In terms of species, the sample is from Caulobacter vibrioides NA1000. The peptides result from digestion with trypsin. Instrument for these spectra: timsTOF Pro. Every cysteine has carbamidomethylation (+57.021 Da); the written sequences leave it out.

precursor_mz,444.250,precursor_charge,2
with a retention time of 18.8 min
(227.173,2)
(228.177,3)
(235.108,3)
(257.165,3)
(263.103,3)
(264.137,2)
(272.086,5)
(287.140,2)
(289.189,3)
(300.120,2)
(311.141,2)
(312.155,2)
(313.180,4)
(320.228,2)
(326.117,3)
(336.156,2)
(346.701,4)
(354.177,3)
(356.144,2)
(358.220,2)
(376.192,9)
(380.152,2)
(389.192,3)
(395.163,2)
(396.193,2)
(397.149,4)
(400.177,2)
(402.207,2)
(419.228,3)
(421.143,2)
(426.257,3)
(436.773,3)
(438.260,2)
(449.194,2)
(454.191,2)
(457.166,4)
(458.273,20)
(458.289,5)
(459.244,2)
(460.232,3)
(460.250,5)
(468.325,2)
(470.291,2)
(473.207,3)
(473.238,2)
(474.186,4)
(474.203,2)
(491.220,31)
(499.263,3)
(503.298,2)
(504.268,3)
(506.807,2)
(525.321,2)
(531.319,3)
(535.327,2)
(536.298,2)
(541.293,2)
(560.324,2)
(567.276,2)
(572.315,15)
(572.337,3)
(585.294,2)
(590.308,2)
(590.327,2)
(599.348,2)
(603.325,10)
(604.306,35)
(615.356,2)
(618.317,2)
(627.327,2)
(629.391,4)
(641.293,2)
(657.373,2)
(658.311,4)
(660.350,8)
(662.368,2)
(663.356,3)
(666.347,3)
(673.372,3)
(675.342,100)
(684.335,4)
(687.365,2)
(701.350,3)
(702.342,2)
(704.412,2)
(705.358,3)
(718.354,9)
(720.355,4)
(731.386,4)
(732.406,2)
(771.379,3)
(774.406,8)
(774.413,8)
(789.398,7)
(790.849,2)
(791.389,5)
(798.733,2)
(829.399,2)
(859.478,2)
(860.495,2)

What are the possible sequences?
LVAIDNSR - confident

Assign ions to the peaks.
y3+ (376.19) | y4-H2O+ (473.21) | y4+ (491.22) | y5+ (604.31) | y6-NH3+ (658.31) | y6+ (675.34) | y7+ (774.41)